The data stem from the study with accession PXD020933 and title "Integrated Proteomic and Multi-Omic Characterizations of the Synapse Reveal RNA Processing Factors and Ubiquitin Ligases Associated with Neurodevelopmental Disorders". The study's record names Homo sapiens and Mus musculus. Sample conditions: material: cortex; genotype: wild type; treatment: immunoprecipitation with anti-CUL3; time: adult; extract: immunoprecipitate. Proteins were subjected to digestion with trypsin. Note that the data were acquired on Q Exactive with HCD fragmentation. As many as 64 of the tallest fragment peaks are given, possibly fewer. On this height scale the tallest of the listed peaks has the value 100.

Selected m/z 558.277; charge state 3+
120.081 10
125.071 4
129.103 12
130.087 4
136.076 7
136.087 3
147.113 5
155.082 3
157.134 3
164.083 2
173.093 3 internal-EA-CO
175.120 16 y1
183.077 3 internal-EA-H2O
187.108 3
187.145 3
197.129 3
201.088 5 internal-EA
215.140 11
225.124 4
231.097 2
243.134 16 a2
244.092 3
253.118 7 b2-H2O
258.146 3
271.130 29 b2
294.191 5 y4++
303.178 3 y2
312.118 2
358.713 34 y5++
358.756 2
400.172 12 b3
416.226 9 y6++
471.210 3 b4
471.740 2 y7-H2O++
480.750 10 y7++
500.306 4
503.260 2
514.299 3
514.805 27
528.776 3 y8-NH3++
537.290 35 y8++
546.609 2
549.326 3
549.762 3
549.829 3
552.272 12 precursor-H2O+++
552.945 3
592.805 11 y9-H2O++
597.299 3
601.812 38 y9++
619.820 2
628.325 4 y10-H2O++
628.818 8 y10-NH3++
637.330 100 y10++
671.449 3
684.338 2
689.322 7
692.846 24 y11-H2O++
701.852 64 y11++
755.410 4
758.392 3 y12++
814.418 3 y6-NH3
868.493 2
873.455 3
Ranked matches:
1. (fo)-ELEAELEDERKQR (highly likely)
Mods: formylation on the N-terminus
Calculated mass: 1671.8064 Da
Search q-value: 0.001